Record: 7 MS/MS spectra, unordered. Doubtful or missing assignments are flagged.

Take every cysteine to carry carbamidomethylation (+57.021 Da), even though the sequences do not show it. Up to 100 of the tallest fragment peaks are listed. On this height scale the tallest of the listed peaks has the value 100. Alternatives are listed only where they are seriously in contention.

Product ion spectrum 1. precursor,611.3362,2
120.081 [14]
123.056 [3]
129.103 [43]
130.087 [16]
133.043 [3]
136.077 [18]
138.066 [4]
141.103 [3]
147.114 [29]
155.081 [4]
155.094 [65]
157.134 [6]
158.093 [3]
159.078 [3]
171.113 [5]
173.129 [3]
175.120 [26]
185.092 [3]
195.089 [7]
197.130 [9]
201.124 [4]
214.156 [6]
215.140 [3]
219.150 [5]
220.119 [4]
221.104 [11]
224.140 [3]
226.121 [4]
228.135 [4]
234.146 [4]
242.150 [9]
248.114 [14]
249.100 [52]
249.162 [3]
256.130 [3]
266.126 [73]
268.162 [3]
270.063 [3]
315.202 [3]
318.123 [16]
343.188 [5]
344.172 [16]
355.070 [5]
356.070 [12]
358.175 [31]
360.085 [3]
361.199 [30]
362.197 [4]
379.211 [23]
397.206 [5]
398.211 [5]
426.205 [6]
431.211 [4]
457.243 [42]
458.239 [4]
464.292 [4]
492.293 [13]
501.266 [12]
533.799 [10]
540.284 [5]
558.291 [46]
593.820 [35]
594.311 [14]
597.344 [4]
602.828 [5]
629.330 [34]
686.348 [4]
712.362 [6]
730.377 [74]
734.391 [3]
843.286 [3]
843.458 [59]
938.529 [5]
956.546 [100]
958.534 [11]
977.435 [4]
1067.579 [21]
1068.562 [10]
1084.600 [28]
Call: HQLITATVN[Ammonia-loss]GGK
Chance of being right: 65%
Other candidates: something else (35%)
Annotated peaks:
147.114,y1
358.175,y4
457.243,y5
558.291,y6
629.330,y7
730.377,y8
843.458,y9
956.546,y10
1084.600,y11
266.126,b2
379.211,b3
492.293,b4
129.103,y1-H2O
130.087,y1-NH3
540.284,y6-H2O
712.362,y8-H2O
938.529,y10-H2O
1067.579,y11-NH3
533.799,y11-H2O^2
248.114,b2-H2O
249.100,b2-NH3
361.199,b3-H2O
602.828,precursor-NH3^2
173.129,int TV-CO
197.130,int IT-H2O
201.124,int TV
214.156,int QL-CO
215.140,int IT
242.150,int QL

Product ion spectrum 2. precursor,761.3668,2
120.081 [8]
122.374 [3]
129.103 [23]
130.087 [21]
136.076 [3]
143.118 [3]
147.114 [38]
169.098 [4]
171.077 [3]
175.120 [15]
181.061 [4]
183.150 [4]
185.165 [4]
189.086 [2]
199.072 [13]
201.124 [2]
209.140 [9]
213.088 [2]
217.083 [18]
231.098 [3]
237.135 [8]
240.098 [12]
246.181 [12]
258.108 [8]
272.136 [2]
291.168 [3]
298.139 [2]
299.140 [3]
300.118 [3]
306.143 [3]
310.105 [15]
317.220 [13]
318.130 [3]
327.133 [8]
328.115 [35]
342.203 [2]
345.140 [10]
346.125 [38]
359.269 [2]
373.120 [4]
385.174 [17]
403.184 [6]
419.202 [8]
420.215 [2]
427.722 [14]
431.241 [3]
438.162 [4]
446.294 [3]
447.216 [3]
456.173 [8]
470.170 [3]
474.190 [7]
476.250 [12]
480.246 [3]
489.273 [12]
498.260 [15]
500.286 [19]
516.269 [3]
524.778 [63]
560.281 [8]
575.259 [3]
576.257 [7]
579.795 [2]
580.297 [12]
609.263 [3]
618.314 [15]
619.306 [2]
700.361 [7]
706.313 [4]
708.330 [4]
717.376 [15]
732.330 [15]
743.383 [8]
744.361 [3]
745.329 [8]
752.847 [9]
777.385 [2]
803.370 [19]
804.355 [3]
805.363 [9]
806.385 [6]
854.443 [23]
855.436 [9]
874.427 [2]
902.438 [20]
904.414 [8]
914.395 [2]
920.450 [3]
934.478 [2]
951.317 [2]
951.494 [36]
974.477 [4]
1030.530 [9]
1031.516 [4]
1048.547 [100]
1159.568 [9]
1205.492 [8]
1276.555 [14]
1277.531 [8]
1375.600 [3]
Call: [Formyl]-STEQPPHVEGDAVK
Chance of being right: 75%
Other candidates: S[Formyl]TEQPPHVEGDAVK (10%); something else (15%)
Localization is not certain.
Annotated peaks (first sequence):
147.114,y1
246.181,y2
317.220,y3
489.273,y5
618.314,y6
717.376,y7
854.443,y8
427.722,y8^2
951.494,y9
476.250,y9^2
1048.547,y10
524.778,y10^2
217.083,b2
346.125,b3
474.190,b4
805.363,b7
403.184,b7^2
904.414,b8
1205.492,b11
1276.555,b12
1375.600,b13
129.103,y1-H2O
130.087,y1-NH3
700.361,y7-NH3
419.202,y8-NH3^2
934.478,y9-NH3
1030.530,y10-H2O
1031.516,y10-NH3
516.269,y10-NH3^2
1159.568,y11-NH3
579.795,y11-H2O^2
580.297,y11-NH3^2
199.072,b2-H2O
328.115,b3-H2O
456.173,b4-H2O
189.086,a2
318.130,a3
752.847,precursor-NH3^2
209.140,int HV-CO
213.088,int TE-H2O
231.098,int TE
237.135,int HV
240.098,int EQ-H2O
258.108,int EQ
431.241,int PPHV

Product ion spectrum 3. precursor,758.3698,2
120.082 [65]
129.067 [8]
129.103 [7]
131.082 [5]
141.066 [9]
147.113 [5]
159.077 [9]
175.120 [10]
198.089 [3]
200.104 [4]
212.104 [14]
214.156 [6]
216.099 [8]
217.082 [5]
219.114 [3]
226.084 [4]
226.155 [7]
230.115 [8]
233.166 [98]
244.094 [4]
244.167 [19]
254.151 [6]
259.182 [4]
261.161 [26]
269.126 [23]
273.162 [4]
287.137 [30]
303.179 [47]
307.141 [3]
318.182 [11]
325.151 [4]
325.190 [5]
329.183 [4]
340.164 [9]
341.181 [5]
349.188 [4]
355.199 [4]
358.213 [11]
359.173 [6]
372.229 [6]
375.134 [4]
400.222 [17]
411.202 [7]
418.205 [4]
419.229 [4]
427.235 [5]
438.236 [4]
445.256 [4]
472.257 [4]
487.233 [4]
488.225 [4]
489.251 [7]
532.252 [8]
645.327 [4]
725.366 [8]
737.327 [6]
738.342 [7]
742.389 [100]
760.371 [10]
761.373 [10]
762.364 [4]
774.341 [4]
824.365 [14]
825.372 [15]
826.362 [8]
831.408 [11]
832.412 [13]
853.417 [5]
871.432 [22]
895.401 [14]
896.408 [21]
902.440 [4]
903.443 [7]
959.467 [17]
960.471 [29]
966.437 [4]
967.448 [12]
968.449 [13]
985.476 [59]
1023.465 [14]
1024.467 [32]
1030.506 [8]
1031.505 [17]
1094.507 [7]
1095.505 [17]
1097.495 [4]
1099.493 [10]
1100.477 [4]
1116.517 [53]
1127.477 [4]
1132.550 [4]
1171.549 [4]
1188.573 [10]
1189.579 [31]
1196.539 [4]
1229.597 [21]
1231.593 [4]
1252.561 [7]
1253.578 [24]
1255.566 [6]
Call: ASQLMNEPLNDQR
Chance of being right: 99%
Other candidates: none
Annotated peaks:
175.120,y1
303.179,y2
418.205,y3
532.252,y4
742.389,y6
871.432,y7
985.476,y8
1116.517,y9
1229.597,y10
159.077,b2
287.137,b3
400.222,b4
725.366,y6-NH3
853.417,y7-H2O
968.449,y8-NH3
1099.493,y9-NH3
141.066,b2-H2O
269.126,b3-H2O
1196.539,b11-NH3
131.082,a2
372.229,a4
325.190,int PLN
329.183,int SQL
375.134,int MNE
487.233,int QLMN

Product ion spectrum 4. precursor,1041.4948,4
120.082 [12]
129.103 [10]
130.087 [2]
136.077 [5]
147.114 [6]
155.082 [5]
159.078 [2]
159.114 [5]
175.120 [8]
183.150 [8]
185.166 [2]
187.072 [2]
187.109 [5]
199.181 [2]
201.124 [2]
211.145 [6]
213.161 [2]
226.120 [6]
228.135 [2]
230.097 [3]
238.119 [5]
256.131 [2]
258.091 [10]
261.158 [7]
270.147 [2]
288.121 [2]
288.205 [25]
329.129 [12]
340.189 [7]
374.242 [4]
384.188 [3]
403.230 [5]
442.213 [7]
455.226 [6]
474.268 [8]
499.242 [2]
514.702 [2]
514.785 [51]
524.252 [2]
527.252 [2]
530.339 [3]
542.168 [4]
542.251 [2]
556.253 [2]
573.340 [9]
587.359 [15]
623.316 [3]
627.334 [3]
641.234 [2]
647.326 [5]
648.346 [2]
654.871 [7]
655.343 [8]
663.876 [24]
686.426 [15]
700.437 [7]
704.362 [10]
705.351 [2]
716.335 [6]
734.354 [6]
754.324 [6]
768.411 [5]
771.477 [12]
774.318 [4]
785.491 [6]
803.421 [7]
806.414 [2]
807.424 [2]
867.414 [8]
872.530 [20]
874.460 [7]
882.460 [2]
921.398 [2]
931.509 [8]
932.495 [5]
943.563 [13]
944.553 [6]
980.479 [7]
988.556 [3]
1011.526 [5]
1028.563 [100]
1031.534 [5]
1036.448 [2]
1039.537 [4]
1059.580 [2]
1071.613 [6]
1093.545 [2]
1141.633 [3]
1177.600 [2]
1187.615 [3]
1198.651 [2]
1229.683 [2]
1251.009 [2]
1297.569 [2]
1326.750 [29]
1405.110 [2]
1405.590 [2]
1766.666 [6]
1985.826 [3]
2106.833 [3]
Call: DATGSLNDFNGGDAM[Oxidation]NSDELLIHECDVLIPCALGGVLNK picked at isotope +2
Chance of being right: 85%
Other candidates: something else (15%)
Annotated peaks:
147.114,y1
261.158,y2
374.242,y3
530.339,y5
587.359,y6
700.437,y7
771.477,y8
931.509,y9
1028.563,y10
514.785,y10^2
1141.633,y11
187.072,b2
288.121,b3
921.398,b9
129.103,y1-H2O
130.087,y1-NH3
1011.526,y10-NH3
806.414,y15-NH3^2
527.252,b6-H2O
159.078,a2
228.135,int LGG
329.129,int PCA
442.213,int IPCA
542.168,int HECD
120.082,immonium F

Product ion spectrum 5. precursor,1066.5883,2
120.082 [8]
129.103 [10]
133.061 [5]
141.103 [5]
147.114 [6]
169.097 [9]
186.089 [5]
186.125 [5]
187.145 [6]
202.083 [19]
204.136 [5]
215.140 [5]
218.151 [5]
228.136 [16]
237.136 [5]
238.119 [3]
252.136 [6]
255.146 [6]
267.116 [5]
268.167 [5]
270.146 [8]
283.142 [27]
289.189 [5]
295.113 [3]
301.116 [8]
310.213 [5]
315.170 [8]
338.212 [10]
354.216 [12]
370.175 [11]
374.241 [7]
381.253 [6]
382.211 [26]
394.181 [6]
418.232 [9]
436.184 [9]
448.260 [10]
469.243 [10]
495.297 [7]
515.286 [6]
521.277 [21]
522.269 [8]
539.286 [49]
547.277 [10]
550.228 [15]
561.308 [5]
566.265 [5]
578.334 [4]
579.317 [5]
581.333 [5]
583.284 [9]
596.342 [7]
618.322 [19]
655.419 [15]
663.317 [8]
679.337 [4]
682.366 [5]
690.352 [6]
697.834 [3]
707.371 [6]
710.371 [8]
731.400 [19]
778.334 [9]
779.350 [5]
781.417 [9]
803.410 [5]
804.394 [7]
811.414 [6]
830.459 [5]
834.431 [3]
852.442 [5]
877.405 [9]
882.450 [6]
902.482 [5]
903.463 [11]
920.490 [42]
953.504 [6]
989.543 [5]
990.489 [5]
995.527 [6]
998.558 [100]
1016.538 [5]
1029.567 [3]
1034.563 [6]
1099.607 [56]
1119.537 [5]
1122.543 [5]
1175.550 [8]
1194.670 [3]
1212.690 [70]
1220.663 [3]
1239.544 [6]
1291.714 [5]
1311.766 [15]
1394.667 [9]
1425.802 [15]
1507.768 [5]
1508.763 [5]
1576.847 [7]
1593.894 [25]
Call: [Glu->pyro-Glu]-ELINSPANVLTPAVLAEEAAK
Chance of being right: 70%
Other candidates: something else (30%)
Annotated peaks:
147.114,y1
218.151,y2
289.189,y3
418.232,y4
547.277,y5
731.400,y7
830.459,y8
998.558,y10
1099.607,y11
1212.690,y12
1311.766,y13
1425.802,y14
1593.894,y16
338.212,b3
539.286,b5
707.371,b7
920.490,b9
129.103,y1-H2O
1194.670,y12-H2O
521.277,b5-H2O
690.352,b7-NH3
803.410,b8-H2O
804.394,b8-NH3
902.482,b9-H2O
903.463,b9-NH3
1016.538,b10-NH3
310.213,a3
141.103,int PA-CO
169.097,int PA
186.089,int AN
187.145,int LT-CO
202.083,int NS
215.140,int LT
228.136,int IN
252.136,int TPA-H2O
268.167,int PAV
270.146,int TPA
283.142,int PAN
315.170,int INS
370.175,int NSPA
381.253,int PAVL
382.211,int PANV
495.297,int PANVL
581.333,int PAVLAE
596.342,int PANVLT

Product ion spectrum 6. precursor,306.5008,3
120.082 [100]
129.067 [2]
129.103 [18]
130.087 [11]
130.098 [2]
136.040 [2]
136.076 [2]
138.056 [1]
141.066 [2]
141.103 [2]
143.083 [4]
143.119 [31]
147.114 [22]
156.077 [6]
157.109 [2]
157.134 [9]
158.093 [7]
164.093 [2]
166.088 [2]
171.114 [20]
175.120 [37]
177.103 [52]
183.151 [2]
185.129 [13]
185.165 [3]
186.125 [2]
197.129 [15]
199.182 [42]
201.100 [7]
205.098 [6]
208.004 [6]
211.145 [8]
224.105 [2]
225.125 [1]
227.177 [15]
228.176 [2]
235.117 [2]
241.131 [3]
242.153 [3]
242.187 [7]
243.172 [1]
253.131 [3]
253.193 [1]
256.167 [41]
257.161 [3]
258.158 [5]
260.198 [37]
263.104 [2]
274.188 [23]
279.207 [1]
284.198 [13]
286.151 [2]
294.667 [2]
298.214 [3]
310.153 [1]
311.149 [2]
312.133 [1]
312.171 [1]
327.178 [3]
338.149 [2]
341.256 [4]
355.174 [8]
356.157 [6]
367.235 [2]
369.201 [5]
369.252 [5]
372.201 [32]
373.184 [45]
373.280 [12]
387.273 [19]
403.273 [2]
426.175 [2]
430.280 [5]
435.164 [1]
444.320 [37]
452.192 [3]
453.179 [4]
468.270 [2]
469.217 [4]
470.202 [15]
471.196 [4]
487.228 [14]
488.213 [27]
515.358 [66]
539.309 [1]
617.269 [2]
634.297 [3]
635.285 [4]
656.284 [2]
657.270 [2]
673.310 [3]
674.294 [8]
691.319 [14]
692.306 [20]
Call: IIGFDNT[Dehydrated]R
Chance of being right: 90%
Other candidates: none
Annotated peaks:
175.120,y1
258.158,y2
372.201,y3
487.228,y4
634.297,y5
691.319,y6
227.177,b2
284.198,b3
157.109,y1-H2O
158.093,y1-NH3
241.131,y2-NH3
355.174,y3-NH3
469.217,y4-H2O
470.202,y4-NH3
617.269,y5-NH3
673.310,y6-H2O
674.294,y6-NH3
199.182,a2
120.082,immonium F

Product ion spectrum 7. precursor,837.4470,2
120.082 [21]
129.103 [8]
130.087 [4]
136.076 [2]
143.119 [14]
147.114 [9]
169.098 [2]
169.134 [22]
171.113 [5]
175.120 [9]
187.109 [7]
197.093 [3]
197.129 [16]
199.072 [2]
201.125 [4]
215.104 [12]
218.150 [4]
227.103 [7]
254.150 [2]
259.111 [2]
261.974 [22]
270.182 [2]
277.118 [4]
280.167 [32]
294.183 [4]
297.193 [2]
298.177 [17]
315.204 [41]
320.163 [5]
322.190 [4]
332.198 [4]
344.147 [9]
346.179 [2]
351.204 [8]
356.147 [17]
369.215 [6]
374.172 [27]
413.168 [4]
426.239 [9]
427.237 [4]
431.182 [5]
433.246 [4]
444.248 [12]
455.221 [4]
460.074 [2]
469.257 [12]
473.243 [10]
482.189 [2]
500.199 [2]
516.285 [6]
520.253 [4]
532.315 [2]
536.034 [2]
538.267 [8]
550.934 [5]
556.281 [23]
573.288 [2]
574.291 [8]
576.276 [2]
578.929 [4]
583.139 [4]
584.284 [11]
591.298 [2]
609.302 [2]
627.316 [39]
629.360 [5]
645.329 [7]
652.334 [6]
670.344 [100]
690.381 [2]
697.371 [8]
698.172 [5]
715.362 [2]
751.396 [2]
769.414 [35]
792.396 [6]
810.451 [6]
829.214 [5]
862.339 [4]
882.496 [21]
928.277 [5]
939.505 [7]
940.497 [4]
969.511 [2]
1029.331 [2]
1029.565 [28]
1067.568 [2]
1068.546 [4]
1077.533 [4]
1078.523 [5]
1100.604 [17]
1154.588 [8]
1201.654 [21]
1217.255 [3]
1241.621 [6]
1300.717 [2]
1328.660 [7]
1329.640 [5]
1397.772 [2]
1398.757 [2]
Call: [Formyl]-TFPVTAFIVPEEPAK
Chance of being right: 90%
Other candidates: none
Annotated peaks:
147.114,y1
218.150,y2
315.204,y3
444.248,y4
573.288,y5
670.344,y6
769.414,y7
882.496,y8
1029.565,y9
1100.604,y10
1201.654,y11
1300.717,y12
1397.772,y13
277.118,b2
374.172,b3
473.243,b4
574.291,b5
645.329,b6
792.396,b7
129.103,y1-H2O
130.087,y1-NH3
201.125,y2-NH3
297.193,y3-H2O
298.177,y3-NH3
426.239,y4-H2O
652.334,y6-H2O
751.396,y7-H2O
690.381,y13-H2O^2
259.111,b2-H2O
556.281,b5-H2O
627.316,b6-H2O
346.179,a3
169.098,int PA
169.134,int PV-CO
197.129,int PV
227.103,int PE
320.163,int TAF
332.198,int AFI
356.147,int PEE
369.215,int PVTA
433.246,int TAFI
516.285,int PVTAF
120.082,immonium F

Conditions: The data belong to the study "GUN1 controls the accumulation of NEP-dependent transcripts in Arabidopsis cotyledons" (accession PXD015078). Biological source: Arabidopsis thaliana. Peptides were produced with trypsin as the protease. These spectra were measured on Q Exactive.